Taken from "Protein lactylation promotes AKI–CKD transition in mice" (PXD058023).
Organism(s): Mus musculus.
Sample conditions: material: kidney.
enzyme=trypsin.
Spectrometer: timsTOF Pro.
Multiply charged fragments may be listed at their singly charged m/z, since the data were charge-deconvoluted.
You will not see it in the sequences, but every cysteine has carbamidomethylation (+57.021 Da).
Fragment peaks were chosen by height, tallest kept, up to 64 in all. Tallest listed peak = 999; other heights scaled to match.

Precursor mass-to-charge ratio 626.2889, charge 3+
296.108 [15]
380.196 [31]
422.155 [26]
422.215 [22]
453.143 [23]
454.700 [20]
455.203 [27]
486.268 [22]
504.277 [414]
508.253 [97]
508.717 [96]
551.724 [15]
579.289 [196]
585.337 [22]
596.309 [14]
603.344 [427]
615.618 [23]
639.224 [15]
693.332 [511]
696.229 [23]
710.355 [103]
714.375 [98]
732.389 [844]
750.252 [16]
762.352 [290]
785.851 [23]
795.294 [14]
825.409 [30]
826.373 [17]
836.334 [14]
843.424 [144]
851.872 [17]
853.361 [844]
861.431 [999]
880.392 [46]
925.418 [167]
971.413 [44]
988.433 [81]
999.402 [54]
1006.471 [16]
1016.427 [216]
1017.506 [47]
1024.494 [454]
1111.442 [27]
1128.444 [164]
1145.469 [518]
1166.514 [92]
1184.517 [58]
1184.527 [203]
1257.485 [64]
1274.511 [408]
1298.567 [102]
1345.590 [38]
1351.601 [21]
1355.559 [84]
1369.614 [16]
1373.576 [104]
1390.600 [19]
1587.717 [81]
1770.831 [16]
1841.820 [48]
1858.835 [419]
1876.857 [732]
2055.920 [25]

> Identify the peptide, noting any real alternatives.
HELQANCYEEVK[hydroxyisobutyryl]DR
Confidence: 90%
Not ruled out: n/a

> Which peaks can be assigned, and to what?
b3 380.196
int. YEE 422.155
y6-H2O(2+) 422.215
int. CYE 453.143
y3-H2O 486.268
y3 504.277
b4 508.253
b8(2+) 508.717
b5 579.289
y4-H2O 585.337
y4 603.344
b6 693.332
y5-H2O 714.375
y5 732.389
b12-NH3(2+) 785.851
b7-NH3 836.334
y6-H2O 843.424
b13(2+) 851.872
b7 853.361
y6 861.431
a8 988.433
b8-NH3 999.402
b8 1016.427
y7 1024.494
b9-NH3 1128.444
b9 1145.469
y8-H2O 1166.514
y8 1184.527
b10-NH3 1257.485
b10 1274.511
y9 1298.567
a11 1345.590
y10-H2O 1351.601
b11-H2O 1355.559
y10 1369.614
b11 1373.576
b12 1587.717
p 1876.857

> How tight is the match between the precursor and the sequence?
Calc. m/z 626.2880, error +1.5 ppm.

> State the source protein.
Cofilin-1 (Cfl1, P18760), residues 133 to 146.

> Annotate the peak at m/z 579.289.
The identity of the m/z 579.289 peak is b5: the first 5 residues (HELQA), charge 1+.